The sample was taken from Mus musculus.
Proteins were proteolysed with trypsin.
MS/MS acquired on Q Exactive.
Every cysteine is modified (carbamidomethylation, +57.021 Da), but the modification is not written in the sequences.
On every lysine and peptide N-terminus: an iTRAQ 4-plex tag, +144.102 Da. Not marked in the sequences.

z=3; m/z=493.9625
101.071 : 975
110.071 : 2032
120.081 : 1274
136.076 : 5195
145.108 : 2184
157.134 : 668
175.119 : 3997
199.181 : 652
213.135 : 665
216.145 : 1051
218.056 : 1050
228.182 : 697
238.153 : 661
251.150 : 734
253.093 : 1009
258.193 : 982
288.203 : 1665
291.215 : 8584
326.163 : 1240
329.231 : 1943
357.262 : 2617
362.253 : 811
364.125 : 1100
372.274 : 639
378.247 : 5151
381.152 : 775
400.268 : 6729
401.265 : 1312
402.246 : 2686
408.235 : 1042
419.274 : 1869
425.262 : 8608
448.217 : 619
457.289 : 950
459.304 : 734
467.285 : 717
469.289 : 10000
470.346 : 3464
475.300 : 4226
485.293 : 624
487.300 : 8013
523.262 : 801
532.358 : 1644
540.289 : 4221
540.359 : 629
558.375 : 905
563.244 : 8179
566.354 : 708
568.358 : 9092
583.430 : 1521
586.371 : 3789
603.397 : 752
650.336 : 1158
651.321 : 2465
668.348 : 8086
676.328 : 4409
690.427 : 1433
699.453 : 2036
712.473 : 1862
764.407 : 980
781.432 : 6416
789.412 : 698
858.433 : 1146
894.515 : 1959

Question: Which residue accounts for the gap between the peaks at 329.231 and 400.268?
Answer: The residue matching the gap of 71.037 is alanine (A), residue mass 71.037.

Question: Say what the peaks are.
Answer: y(1) +R (175.119); y(2) +I (288.203); y(3) +H (425.262); y(3)^2 (213.135); y(4) +D (540.289); y(5) +Q (668.348); y(6) +L (781.432); y(7) +L (894.515); b(1) +A (216.145); b(2) +L (329.231); b(3) +A (400.268); b(4) +S (487.300); b(5) +V (586.371); b(6) +L (699.453); y(3)-NH3 (408.235); y(4)-NH3 (523.262); y(5)-H2O (650.336); y(5)-NH3 (651.321); y(5)-NH3^2 (326.163); y(6)-NH3 (764.407); b(4)-H2O (469.289); b(5)-H2O (568.358); a(3) (372.274); a(4) (459.304); a(5) (558.375); int HI (251.150); int DH (253.093); int QDH (381.152); Q immonium (101.071); H immonium (110.071); intact tag (145.108)

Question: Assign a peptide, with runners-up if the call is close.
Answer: ALASVLLQDHIR, confident, 99%